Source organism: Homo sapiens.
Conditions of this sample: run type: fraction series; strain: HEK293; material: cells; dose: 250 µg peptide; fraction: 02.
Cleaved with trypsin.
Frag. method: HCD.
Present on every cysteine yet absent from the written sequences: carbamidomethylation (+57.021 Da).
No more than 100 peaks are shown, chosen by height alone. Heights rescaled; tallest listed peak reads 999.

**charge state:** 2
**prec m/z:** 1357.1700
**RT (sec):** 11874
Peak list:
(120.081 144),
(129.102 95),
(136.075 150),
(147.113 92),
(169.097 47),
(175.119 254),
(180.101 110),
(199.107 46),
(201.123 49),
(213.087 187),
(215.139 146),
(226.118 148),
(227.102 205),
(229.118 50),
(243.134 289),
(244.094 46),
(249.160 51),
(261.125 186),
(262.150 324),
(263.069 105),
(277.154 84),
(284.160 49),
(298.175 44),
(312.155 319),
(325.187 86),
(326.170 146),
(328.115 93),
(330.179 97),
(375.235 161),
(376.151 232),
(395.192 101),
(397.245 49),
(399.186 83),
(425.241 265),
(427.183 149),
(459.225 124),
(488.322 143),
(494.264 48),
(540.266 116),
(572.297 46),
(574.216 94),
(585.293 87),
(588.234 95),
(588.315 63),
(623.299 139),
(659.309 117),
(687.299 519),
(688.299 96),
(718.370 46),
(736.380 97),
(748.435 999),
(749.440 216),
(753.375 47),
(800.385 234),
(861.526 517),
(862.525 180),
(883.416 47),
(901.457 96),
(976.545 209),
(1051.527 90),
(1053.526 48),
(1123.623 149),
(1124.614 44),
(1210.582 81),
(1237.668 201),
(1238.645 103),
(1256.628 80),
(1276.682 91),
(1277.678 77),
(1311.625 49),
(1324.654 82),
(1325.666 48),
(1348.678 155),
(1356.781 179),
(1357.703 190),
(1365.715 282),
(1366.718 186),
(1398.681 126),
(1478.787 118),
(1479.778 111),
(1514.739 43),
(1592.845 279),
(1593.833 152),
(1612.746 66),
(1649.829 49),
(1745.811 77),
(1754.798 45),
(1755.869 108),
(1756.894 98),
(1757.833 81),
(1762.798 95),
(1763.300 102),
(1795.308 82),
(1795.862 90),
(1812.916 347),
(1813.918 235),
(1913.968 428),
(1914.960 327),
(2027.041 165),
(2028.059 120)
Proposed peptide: IM[Oxidation]DPDVITGYNIQNFDLPYLISR
How sure: 0.99
Close rivals: none
Precursor mass error: -7.9 ppm
Species: Homo sapiens
Residues whose order the peaks leave open: I1-M2, P4-D5, G9-Y10, P18-Y19
Assignments: 120.081 imm(F), 136.075 imm(Y), 175.119 y1, 201.123 internal IS, 213.087 internal DP, 215.139 internal IT, 229.118 internal DL, 249.160 internal YL-CO, 261.125 b2, 262.150 y2, 263.069 internal M[Oxidation]D, 277.154 internal YL, 312.155 b3-CH4SO, 326.170 internal DLP, 328.115 internal DPD, 375.235 y3, 376.151 b3, 425.241 internal PDVI, 427.183 internal DPDV, 488.322 y4, 588.234 b5, 623.299 b6-CH4SO, 659.309 a6, 687.299 b6, 688.299 b6 13C, 748.435 y6, 749.440 y6 13C, 800.385 b7, 861.526 y7, 862.525 y7 13C, 883.416 b8-H2O, 976.545 y8, 1123.623 y9, 1237.668 y10, 1348.678 parent-NH3(2+), 1365.715 y11, 1366.718 y11 13C, 1478.787 y12, 1479.778 y12 13C, 1592.845 y13, 1812.916 y15, 1813.918 y15 13C, 1913.968 y16, 1914.960 y16 13C, 2027.041 y17, 2028.059 y17 13C